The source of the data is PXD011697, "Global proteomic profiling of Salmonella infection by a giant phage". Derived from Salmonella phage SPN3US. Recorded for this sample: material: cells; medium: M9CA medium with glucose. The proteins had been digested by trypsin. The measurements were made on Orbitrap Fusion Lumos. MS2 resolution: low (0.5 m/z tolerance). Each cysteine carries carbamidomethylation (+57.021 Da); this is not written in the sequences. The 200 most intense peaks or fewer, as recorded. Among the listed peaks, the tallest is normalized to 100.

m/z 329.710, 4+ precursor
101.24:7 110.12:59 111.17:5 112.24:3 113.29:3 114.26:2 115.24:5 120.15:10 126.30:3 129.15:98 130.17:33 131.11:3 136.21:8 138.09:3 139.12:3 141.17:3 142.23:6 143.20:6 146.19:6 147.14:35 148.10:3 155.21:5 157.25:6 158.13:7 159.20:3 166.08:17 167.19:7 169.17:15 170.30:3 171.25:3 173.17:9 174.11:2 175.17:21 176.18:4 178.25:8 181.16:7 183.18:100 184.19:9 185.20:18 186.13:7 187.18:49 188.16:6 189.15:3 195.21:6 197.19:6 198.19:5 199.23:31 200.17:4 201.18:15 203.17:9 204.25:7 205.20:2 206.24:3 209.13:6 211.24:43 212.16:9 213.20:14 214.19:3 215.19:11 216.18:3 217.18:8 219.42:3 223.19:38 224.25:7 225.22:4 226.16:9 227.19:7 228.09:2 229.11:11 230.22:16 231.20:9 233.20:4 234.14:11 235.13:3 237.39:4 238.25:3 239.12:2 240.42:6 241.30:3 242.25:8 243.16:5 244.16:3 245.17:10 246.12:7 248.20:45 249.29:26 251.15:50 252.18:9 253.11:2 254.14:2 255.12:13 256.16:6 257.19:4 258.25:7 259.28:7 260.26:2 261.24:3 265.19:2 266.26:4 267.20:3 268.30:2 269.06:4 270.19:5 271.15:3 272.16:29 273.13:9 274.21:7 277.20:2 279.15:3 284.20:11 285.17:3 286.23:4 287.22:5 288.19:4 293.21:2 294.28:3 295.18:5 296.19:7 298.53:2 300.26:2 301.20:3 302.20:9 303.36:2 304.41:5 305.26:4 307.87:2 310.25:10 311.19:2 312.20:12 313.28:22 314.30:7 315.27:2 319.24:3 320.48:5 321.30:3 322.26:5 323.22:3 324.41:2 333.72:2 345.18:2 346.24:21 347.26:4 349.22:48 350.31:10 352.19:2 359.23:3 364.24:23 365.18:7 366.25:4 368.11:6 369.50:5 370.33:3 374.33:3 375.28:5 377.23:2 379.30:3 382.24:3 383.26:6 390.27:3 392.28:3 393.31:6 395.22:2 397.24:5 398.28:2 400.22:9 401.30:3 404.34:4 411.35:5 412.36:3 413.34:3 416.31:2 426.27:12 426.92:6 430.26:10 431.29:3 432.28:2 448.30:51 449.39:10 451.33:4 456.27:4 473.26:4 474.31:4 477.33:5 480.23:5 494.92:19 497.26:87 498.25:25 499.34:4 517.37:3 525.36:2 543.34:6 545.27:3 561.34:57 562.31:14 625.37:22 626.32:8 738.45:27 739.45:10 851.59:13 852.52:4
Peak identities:
mz,ion
175.17,y1
272.16,y2
400.22,y3
497.26,y4
625.37,y5
313.28,y5++
738.45,y6
851.59,y7
426.27,y7++
494.92,y8++
215.19,b2
346.24,b6++
349.22,b9+++
255.12,y2-NH3
187.18,a2
110.12,imm(H)
401.30,y3 iso1
498.25,y4 iso1
626.32,y5 iso1
739.45,y6 iso1
852.52,y7 iso1
Assignment: TIIHLLKPQPR (confident)
PTMs: none
Molecular formula: C61H106N18O14
Intensity explained: 25%
Bonds covered: 9 of 10
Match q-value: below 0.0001
Observed mass: 1314.811 Da